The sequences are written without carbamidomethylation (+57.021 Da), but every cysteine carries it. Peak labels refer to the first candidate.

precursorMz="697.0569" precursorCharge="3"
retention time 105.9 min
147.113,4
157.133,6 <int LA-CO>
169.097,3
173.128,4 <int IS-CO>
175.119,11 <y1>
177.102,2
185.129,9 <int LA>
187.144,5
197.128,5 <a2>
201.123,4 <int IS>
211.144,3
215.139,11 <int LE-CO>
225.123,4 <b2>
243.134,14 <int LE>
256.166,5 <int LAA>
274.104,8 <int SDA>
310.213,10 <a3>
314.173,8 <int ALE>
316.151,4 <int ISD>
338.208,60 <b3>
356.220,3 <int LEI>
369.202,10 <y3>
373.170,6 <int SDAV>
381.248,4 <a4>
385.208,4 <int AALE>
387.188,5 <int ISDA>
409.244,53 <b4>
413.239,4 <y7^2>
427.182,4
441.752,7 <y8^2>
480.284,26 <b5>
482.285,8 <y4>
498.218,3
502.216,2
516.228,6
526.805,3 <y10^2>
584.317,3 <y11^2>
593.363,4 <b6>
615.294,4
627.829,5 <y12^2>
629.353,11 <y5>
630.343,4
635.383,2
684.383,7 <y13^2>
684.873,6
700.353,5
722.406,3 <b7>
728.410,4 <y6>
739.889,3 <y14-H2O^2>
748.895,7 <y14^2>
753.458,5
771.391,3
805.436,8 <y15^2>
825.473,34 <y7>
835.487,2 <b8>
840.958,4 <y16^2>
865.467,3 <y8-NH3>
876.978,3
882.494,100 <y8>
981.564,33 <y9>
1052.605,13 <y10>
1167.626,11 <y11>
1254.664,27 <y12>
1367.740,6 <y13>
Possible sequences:
1. (pyro)-QLLAALEISDAVGPVFLGHR	confident, 99%
Molecular formula: C96H153N25O27; Calculated monoisotopic mass: 2088.1368 Da; Precursor error: +5.8 ppm; Bond coverage: 17 of 19; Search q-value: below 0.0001; Taxon: Homo sapiens

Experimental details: Sample organism: Homo sapiens. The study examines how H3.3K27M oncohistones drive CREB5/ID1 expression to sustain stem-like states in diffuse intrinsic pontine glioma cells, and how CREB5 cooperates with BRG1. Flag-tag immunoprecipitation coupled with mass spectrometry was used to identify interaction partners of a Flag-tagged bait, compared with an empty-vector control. Experimental condition: material: anti-Flag immunoprecipitate from whole-cell lysate; extract: Flag affinity pull-down, SDS-PAGE gel bands. The proteins underwent trypsin digestion. The measurements used Q Exactive HF as the mass spectrometer and HCD for fragmentation.